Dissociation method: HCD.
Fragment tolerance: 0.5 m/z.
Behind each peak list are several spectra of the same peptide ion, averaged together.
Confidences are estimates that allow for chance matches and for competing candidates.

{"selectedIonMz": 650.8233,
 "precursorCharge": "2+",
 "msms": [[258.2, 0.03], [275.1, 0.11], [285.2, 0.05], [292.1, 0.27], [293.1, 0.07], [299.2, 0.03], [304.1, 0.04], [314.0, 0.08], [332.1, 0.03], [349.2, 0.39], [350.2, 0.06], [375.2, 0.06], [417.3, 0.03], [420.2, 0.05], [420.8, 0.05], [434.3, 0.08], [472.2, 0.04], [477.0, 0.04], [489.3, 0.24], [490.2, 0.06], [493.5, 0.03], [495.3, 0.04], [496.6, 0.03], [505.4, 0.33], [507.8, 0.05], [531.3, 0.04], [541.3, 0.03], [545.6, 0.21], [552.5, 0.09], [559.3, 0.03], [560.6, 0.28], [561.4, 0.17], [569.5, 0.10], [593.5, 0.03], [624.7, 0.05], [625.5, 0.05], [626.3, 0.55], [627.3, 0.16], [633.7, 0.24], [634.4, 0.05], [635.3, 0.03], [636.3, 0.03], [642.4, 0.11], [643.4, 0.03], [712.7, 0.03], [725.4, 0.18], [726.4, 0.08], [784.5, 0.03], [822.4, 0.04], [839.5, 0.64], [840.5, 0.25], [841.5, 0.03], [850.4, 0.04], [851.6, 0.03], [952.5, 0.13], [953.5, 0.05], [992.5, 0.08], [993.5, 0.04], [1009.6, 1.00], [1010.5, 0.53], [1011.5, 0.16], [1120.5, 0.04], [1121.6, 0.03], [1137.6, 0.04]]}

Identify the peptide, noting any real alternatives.
YQGINVHNAER
Confidence: firm

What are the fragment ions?
b2-NH3 = 275.1; b2 = 292.1; y2 = 304.1; b3-NH3 = 332.1; b3 = 349.2; b3 isotope = 350.2; y3 = 375.2; a4 = 434.3; y4-NH3 = 472.2; y4 = 489.3; y4 isotope = 490.2; y9^2 = 505.4; b5-NH3 = 559.3; y10^2 = 569.5; y5 = 626.3; y5 isotope = 627.3; y6 = 725.4; y6 isotope = 726.4; y7-NH3 = 822.4; y7 = 839.5; y7 isotope = 840.5; y8 = 952.5; y8 isotope = 953.5; y9-NH3 = 992.5; y9-NH3 isotope = 993.5; y9 = 1009.6; y9 isotope = 1010.5; y10-NH3 = 1120.5; y10-NH3 isotope = 1121.6; y10 = 1137.6

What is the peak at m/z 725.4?
The signal at m/z 725.4 is annotated y6: the last 6 residues (VHNAER), charge 1+.